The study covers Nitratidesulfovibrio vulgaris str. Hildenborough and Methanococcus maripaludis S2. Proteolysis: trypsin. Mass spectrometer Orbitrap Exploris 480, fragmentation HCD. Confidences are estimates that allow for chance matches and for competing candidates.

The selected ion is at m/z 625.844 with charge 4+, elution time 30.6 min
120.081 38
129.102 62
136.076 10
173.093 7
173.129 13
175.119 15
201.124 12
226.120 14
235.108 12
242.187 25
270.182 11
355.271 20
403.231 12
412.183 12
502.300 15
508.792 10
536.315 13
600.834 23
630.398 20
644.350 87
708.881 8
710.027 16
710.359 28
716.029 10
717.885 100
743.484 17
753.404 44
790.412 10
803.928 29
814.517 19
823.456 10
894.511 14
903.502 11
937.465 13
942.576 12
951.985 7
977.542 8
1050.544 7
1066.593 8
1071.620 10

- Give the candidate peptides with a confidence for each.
  LKIPQADGATAFSEEQALKVVER
Conf.: almost certain, 98%
Other possibilities: none

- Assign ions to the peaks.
  175.119  y1
403.231  y3
502.300  y4
630.398  y5
743.484  y6
814.517  y7
942.576  y8
1071.620  y9
536.315  y9++
600.834  y10++
644.350  y11++
717.885  y12++
753.404  y13++
803.928  y14++
716.029  y20+++
242.187  b2
355.271  b3
894.511  b9
1066.593  b11
708.881  y12-H2O++
951.985  y18-H2O++
977.542  b10-H2O
173.093  int AT
226.120  int PQ
235.108  int FS
412.183  int PQAD
120.081  Imm-F

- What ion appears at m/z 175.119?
  For m/z 175.119, the assignment is y1: the last residue (R), charge 1+.

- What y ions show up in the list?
  y1, y3, y4, y5, y6, y7, y8, y9, y10, y11, y12, y13, y14 and y20.

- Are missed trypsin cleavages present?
  Missed cleavage count: 2; located after K2 and K19.